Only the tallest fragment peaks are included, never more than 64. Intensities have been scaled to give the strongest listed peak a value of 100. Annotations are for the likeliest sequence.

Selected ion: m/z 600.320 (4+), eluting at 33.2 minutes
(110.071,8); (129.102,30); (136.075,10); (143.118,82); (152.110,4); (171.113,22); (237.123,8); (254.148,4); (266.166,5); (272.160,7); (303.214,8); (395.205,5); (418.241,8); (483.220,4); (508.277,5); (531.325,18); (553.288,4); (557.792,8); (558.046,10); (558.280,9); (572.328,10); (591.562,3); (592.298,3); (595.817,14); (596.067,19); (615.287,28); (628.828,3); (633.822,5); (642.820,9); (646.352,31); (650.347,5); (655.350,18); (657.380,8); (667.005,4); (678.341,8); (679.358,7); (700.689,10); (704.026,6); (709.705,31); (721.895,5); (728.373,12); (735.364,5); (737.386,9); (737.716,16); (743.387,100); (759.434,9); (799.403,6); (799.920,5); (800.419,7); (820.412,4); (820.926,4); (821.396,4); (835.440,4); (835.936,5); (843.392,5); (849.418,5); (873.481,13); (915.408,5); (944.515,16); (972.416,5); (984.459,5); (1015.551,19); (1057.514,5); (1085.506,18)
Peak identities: 303.214 y2 +RK, 152.110 y2²⁺, 418.241 y3 +D, 531.325 y4 +L, 266.166 y4²⁺, 646.352 y5 +D, 759.434 y6 +I, 873.481 y7 +N, 944.515 y8 +A, 1015.551 y9 +A, 508.277 y9²⁺, 572.328 y10²⁺ +K, 657.380 y12²⁺ +GL, 721.895 y13²⁺ +E, 655.350 y17³⁺, 709.705 y18³⁺ +Y, 743.387 y19³⁺ +T, 557.792 y19⁴⁺, 171.113 b2 +GL, 272.160 b3 +T, 1085.506 b9, 820.412 b15²⁺, 129.102 y1-H2O, 254.148 b3-H2O, 143.118 a2, 1057.514 a9, 595.817 p-H2O⁴⁺, 596.067 p-NH3⁴⁺, 136.075 Y immonium, 558.046 y19⁴⁺ 13C
Candidates, best first: {"GLTYSRFMEGLKAANIDLDRK": "very strong"}
Modified residues: none
Calculated mass: 2397.2475 Da
Protein match: Large ribosomal subunit protein bL20 (rplT, B2ULJ1)
Organism: Akkermansia muciniphila
Precursor neutral mass: 2397.251 Da

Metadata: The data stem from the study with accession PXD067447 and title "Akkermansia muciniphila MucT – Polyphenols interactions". The sample material stems from Akkermansia muciniphila ATCC BAA-835. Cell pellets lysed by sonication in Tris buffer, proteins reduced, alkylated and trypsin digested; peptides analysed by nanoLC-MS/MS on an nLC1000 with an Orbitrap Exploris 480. Conditions of this sample: strain: MucT (ATCC BAA-835); material: cells; medium: basal medium; treatment: vehicle control; time: 12 h. Digestion protease: trypsin. Spectra were recorded on Orbitrap Exploris 480 using HCD fragmentation.